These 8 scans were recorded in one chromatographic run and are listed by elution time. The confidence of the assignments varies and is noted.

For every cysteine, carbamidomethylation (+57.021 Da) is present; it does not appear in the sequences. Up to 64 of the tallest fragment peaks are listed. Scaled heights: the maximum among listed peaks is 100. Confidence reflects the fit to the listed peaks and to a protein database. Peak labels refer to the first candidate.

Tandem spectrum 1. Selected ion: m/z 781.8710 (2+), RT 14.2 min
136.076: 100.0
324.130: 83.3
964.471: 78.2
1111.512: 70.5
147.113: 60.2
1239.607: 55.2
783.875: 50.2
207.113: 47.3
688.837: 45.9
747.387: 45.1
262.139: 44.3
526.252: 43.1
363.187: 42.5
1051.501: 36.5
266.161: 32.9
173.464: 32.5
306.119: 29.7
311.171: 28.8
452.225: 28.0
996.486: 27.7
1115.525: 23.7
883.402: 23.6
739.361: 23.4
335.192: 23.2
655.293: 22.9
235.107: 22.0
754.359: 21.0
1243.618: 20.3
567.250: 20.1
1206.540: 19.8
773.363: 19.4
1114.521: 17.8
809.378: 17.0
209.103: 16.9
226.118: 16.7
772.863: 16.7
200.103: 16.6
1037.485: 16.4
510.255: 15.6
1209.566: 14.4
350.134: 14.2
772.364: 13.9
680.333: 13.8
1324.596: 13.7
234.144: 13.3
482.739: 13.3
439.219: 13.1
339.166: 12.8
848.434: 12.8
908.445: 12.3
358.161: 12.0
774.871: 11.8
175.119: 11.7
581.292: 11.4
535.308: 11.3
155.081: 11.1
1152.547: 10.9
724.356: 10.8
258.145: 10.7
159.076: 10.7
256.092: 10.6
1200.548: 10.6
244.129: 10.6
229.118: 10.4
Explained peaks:
147.11 y1+ +K
262.14 y2+ +D
363.19 y3+ +T
526.25 y4+ +Y
655.29 y5+ +E
754.36 y6+ +V
883.40 y7+ +E
996.49 y8+ +I
1111.51 y9+ +D
1239.61 y10+ +K
688.84 y11++ +H
724.36 y12++ +A
324.13 b3+ +DAH
452.23 b4+ +K
567.25 b5+ +D
680.33 b6+ +I
809.38 b7+ +E
908.45 b8+ +V
1037.49 b9+ +E
1200.55 b10+ +Y
244.13 y2-H2O+
306.12 b3-H2O+
159.08 a2+
772.86 parent-H2O++
209.10 internal AH
229.12 internal DI
266.16 internal HK
358.16 internal DIE
136.08 imm Y
773.36 parent-H2O++ isotope
Proposed sequence: DAHKDIEVEYTDK
How sure: 99%
Molecular formula: C67H103N17O26; Calculated monoisotopic mass: 1561.7260 Da; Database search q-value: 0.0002

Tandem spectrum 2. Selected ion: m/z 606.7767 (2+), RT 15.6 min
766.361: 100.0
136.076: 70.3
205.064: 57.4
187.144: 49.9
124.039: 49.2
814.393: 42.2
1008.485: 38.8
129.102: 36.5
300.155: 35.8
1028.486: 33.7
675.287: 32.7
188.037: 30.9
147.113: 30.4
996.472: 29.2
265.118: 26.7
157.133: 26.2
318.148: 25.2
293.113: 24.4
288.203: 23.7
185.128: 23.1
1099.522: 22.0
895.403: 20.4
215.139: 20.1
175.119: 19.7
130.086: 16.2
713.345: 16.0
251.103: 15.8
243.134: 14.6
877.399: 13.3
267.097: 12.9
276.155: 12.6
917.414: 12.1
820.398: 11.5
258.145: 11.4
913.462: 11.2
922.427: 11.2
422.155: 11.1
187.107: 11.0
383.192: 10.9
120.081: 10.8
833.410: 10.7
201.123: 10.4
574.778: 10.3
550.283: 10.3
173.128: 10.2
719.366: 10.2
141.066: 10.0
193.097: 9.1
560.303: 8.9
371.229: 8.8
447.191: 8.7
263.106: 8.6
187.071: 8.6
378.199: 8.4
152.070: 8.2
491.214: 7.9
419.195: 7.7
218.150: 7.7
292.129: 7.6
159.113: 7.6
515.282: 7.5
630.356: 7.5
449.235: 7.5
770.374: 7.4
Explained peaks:
147.11 y1+ +K
276.16 y2+ +E
766.36 y6+
895.40 y7+ +E
1008.49 y8+ +L
205.06 b2+ +GM(ox)
318.15 b3+ +L
447.19 b4+ +E
129.10 y1-H2O+
130.09 y1-NH3+
258.15 y2-H2O+
877.40 y7-H2O+
141.07 b2-CH4SO+
383.19 b4-CH4SO+
419.20 a4+
574.78 parent-CH4SO++
422.16 internal YEE
491.21 internal EPTY
136.08 imm Y
Proposed sequence: GM(ox)LEPTYEEK
How sure: 99%
Molecular formula: C52H81N11O20S; Calculated monoisotopic mass: 1211.5380 Da; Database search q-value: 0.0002

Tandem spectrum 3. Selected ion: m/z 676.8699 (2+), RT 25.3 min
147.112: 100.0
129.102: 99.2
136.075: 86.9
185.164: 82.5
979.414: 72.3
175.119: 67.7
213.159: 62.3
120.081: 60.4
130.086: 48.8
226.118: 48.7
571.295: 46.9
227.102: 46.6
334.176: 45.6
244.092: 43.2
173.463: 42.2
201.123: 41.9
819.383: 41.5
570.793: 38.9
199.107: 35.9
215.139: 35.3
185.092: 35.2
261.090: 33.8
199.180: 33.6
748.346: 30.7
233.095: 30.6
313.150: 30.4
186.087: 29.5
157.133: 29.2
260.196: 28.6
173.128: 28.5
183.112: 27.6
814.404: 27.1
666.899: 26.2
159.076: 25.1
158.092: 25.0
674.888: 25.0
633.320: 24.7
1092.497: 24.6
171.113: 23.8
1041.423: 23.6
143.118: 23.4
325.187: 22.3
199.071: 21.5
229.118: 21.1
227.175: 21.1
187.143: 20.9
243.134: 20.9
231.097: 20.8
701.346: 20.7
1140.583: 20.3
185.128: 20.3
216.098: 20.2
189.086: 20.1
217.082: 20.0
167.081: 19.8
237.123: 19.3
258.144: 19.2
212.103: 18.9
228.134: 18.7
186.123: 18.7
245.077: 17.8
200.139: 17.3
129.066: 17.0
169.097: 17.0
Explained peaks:
147.11 y1+ +K
1140.58 y9+
570.79 y9++
213.16 b2+ +VL
129.10 y1-H2O+
130.09 y1-NH3+
185.16 a2+
571.30 y9++ isotope
Proposed sequence: VLPEEWAQRPK
How sure: 60%
Next best: anything else (confidence 40%)
Probably co-isolated: EMICADTVEER (2+), giving y1+ 175.12, b2+ 261.09, y5+ 633.32, y6+ 748.35, y7+ 819.38, y8+ 979.41, y9+ 1092.50

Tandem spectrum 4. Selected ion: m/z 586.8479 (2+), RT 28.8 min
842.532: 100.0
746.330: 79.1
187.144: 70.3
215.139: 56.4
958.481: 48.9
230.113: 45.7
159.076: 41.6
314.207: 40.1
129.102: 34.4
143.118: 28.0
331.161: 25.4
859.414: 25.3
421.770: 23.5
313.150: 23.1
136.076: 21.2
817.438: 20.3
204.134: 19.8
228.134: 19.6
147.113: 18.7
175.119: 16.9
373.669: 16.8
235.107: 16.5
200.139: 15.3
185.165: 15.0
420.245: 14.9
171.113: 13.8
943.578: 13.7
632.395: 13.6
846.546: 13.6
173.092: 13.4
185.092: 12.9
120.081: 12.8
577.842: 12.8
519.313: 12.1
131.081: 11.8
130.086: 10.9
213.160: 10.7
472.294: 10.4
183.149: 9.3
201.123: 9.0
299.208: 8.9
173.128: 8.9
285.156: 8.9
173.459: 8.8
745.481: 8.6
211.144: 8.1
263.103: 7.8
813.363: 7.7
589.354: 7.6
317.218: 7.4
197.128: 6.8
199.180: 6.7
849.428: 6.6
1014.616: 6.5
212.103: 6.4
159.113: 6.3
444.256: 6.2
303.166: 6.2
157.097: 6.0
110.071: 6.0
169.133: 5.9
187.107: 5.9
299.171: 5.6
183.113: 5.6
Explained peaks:
147.11 y1+ +K
420.25 y4+ +TAT
519.31 y5+ +V
632.40 y6+ +L
745.48 y7+ +L
842.53 y8+ +P
421.77 y8++
943.58 y9+ +T
472.29 y9++
1014.62 y10+ +A
159.08 b2+ +TG
230.11 b3+ +A
331.16 b4+ +T
129.10 y1-H2O+
130.09 y1-NH3+
212.10 b3-H2O+
313.15 b4-H2O+
131.08 a2+
303.17 a4+
577.84 parent-H2O++
314.21 internal LVT
Proposed sequence: TGATPLLVTATK
How sure: 99%
Molecular formula: C52H93N13O17; Calculated monoisotopic mass: 1171.6812 Da; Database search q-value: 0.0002

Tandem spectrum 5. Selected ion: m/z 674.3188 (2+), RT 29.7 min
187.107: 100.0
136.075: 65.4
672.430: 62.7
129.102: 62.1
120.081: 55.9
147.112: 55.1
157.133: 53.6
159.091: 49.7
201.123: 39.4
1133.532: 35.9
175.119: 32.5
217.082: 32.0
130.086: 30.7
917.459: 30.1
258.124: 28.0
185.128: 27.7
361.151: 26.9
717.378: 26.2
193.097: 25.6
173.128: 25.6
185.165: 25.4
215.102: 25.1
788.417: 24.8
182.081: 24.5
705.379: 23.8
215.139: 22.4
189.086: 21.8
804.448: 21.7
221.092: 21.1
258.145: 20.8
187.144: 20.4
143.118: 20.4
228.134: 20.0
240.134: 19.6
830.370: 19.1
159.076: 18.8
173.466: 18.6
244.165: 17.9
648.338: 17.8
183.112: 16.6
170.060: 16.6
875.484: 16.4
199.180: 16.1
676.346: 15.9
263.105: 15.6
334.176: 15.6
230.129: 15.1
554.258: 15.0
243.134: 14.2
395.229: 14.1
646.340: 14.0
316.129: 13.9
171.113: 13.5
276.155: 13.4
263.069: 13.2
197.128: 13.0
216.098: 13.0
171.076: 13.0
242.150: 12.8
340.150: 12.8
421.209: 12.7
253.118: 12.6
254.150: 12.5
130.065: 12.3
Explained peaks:
147.11 y1+ +K
276.16 y2+ +E
646.34 y5+ +EQI
717.38 y6+ +A
788.42 y7+ +A
917.46 y8+ +E
1133.53 y10+ +SE
215.10 b2+ +DV
129.10 y1-H2O+
130.09 y1-NH3+
258.15 y2-H2O+
187.11 a2+
Proposed sequence: DVSEEAAEQIEK
How sure: 99%
Molecular formula: C55H90N14O25; Calculated monoisotopic mass: 1346.6202 Da; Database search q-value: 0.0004

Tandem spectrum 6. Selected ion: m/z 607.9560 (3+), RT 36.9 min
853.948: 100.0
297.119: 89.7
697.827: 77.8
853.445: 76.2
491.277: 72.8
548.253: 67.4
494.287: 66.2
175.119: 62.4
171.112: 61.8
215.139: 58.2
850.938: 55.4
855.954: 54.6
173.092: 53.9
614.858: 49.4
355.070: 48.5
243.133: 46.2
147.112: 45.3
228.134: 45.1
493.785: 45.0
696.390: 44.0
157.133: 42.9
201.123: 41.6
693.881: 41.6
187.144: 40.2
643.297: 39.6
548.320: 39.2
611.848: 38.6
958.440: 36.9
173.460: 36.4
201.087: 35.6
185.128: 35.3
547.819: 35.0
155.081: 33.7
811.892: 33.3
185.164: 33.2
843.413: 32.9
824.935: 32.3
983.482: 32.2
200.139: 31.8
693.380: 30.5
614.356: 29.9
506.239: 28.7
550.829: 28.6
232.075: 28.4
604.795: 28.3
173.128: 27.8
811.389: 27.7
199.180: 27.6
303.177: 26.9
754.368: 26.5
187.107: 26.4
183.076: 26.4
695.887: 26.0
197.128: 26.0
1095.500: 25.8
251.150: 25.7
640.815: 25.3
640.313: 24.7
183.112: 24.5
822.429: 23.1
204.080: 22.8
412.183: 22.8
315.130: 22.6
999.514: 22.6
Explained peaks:
175.12 y1+ +R
506.24 y4+ +EMA
643.30 y5+ +H
843.41 y7+ +TV
958.44 y8+ +D
1095.50 y9+ +H
548.25 y9++
604.80 y10++ +I
640.31 y11++ +A
697.83 y12++ +D
754.37 y13++ +L
315.13 b3+ +EQG
297.12 b3-H2O+
640.82 y11++ isotope
Proposed sequence: EQGLDAIHDTVHEMAR
How sure: 99%
Molecular formula: C75H120N24O27S; Calculated monoisotopic mass: 1820.8475 Da; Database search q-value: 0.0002

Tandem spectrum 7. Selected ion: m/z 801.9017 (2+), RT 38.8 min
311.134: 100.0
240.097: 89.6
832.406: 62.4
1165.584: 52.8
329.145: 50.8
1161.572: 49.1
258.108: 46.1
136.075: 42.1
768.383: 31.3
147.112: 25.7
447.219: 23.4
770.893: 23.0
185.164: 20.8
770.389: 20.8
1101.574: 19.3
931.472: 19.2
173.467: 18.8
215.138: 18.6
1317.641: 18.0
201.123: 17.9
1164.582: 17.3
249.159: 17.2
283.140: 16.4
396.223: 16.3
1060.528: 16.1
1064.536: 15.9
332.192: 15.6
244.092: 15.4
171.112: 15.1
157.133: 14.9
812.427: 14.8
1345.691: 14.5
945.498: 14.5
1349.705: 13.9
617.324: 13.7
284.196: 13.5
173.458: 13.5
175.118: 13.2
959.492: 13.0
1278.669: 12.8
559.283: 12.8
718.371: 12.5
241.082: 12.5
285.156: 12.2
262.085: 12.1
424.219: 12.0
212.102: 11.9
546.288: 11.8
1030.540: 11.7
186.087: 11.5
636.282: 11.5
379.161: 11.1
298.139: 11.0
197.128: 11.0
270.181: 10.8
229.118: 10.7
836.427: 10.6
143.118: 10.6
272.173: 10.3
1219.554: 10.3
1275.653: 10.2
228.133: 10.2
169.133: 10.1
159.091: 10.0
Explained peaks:
147.11 y1+ +K
332.19 y3+ +NA
447.22 y4+ +D
546.29 y5+ +V
617.32 y6+ +A
718.37 y7+ +T
832.41 y8+ +N
945.50 y9+ +L
1060.53 y10+ +D
1161.57 y11+ +T
1345.69 y13+ +AI
258.11 b2+ +EQ
329.15 b3+ +A
201.12 y2-NH3+
240.10 b2-H2O+
241.08 b2-NH3+
311.13 b3-H2O+
424.22 b4-H2O+
143.12 internal AV-CO
171.11 internal AV
197.13 internal IT-H2O
215.14 internal IT
228.13 internal LN
229.12 internal DL
Proposed sequence: EQAITDLNTAVDNAK
How sure: 70%
Next best: EQALTDLNTAVDNAK (confidence 25%)
Probably co-isolated: NAVTQEFGPVPDTAR (2+), giving y1+ 175.12, b2+ 186.09, b3+ 285.16, y5+ 559.28, y8+ 812.43, y9+ 959.49, y12+ 1317.64

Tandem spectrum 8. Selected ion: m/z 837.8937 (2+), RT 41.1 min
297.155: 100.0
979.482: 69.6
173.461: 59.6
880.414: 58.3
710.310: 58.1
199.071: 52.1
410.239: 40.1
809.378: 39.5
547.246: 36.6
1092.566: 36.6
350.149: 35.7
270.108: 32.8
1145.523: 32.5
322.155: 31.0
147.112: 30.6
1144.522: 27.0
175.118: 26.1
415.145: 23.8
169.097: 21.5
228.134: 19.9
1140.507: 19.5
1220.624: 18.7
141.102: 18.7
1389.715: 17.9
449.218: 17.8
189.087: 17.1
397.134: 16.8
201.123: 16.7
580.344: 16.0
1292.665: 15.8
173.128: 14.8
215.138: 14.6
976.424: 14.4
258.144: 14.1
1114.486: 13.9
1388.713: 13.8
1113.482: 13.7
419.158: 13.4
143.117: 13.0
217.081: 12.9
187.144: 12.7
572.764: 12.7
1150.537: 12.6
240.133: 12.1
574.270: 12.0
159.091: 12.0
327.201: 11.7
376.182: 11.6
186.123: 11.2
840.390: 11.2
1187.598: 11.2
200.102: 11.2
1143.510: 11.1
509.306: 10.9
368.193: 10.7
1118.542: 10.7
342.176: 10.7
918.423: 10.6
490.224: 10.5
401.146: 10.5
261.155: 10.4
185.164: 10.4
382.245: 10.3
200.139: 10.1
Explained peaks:
147.11 y1+ +K
976.42 y8+
1113.48 y9+ +H
350.15 b2+ +WY
449.22 b3+ +V
258.14 y2-H2O+
322.16 a2+
159.09 imm W
1114.49 y9+ isotope
Proposed sequence: WYVLHTYSGYEEK
How sure: 90%
Molecular formula: C80H107N17O23; Calculated monoisotopic mass: 1673.7726 Da; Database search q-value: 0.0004

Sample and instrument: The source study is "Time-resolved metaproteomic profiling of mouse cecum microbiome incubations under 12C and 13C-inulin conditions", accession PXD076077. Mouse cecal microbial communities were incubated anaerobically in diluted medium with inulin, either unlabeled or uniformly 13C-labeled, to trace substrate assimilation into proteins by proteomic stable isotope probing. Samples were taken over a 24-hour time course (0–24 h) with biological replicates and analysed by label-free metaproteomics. Digestion of the proteins employed trypsin. The mass spectrometer used was Orbitrap Fusion, with HCD as the fragmentation method.